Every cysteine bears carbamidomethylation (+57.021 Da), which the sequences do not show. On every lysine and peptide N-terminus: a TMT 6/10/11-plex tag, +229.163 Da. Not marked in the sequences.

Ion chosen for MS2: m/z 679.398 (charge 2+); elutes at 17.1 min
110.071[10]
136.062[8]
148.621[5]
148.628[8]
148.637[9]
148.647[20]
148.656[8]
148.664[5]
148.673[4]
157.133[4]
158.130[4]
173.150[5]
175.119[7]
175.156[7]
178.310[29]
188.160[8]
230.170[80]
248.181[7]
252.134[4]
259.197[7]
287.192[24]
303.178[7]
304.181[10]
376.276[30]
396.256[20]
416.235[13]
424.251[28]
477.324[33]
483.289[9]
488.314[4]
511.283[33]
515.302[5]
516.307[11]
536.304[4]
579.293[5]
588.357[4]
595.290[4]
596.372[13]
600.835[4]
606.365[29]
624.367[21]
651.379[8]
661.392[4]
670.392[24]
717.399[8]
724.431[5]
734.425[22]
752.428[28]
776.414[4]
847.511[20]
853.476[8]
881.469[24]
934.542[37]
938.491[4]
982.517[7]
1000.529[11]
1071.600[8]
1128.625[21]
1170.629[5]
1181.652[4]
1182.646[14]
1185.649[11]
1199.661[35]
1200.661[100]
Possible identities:
  GHSLQETK (confidence 0.99)
Mods: only the fixed ones
Order not fixed by the main ion series: none
Peak identities:
- 110.071: immonium H
- 230.170: cleaved tag
- 259.197: a1
- 287.192: b1
- 376.276: y1
- 396.256: a2
- 424.251: b2
- 477.324: y2
- 483.289: a3
- 511.283: b3
- 536.304: y7 2+
- 588.357: y3-H2O
- 596.372: a4
- 606.365: y3
- 624.367: b4
- 670.392: p-H2O 2+
- 717.399: y4-NH3
- 724.431: a5
- 734.425: y4
- 752.428: b5
- 847.511: y5
- 853.476: a6
- 881.469: b6
- 934.542: y6
- 982.517: b7
- 1071.600: y7

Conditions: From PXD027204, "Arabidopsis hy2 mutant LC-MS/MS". Material from Arabidopsis thaliana was analysed. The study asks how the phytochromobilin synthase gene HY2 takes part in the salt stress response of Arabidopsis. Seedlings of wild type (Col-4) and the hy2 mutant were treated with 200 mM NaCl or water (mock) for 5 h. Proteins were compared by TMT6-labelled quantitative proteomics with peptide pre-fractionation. The sample: strain: Col-4; material: seedlings; genotype: wild type; medium: half-strength Murashige and Skoog, 1% sucrose, agar; fraction: 5. Digestion of the proteins employed trypsin. Fragmentation: HCD; instrument: Orbitrap Fusion Lumos.